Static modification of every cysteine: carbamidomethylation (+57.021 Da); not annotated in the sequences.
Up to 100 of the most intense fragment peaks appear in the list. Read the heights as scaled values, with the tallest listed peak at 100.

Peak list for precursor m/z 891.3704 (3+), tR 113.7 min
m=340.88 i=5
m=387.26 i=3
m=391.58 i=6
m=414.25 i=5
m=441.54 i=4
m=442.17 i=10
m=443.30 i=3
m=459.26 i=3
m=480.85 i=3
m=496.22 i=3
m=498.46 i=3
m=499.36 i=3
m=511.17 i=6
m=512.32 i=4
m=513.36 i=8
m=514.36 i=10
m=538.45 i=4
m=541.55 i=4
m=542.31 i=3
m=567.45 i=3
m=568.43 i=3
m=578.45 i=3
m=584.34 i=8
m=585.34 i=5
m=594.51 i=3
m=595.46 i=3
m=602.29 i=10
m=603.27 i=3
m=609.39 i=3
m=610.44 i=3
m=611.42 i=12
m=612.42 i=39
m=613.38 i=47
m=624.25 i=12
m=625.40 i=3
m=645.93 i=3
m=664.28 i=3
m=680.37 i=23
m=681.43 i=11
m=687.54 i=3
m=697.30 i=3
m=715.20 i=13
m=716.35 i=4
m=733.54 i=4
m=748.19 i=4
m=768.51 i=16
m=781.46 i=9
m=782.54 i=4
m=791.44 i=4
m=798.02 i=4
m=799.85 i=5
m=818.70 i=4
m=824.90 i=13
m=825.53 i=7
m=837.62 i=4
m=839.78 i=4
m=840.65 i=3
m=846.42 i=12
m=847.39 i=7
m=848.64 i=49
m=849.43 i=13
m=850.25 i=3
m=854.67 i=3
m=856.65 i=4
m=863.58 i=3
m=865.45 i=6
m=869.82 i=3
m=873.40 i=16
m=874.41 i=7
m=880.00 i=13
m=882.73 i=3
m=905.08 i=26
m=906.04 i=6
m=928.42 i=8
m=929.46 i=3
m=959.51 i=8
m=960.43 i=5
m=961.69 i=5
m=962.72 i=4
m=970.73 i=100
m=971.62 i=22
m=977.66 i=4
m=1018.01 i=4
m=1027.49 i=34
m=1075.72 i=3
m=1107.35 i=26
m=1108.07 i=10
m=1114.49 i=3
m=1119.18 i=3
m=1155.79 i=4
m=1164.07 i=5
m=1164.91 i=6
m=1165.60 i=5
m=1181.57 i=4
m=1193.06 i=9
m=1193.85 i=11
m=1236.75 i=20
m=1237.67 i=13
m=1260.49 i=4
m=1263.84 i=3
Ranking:
1) EASGDCIMLCDDDDFFTPGHIEK (99%)
Share of listed intensity explained: 44% | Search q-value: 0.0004 | Species: Bacillus subtilis
What each peak is:
b5-H2O 442.17
b5-H2O M+1 443.30
b6-H2O 602.29
b6-H2O M+1 603.27
y6 680.37
y6 M+1 681.43
b7-H2O 715.20
b7-H2O M+1 716.35
y13++ 768.51
y7 781.46
y7 M+1 782.54
y21+++ 824.90
b8-H2O 846.42
b8-H2O M+1 847.39
y14++ or y22+++ 848.64
y15++ 905.08
y8 928.42
y8 M+1 929.46
b9-H2O 959.51
b9-H2O M+1 960.43
y16++ 970.73
y18++ 1107.35
y20++ 1193.06
y21++ 1236.75

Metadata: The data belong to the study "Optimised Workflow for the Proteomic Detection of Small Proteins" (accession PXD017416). Organism: Bacillus subtilis subsp. subtilis str. 168. The sample: strain: 168 trp+; material: cells; extract: trypsin digest; method: LTQ Orbitrap Elite, CID. Proteins were proteolysed with trypsin. Fragmentation by CID. Fragments were measured at unit resolution, so match them within 0.5 m/z.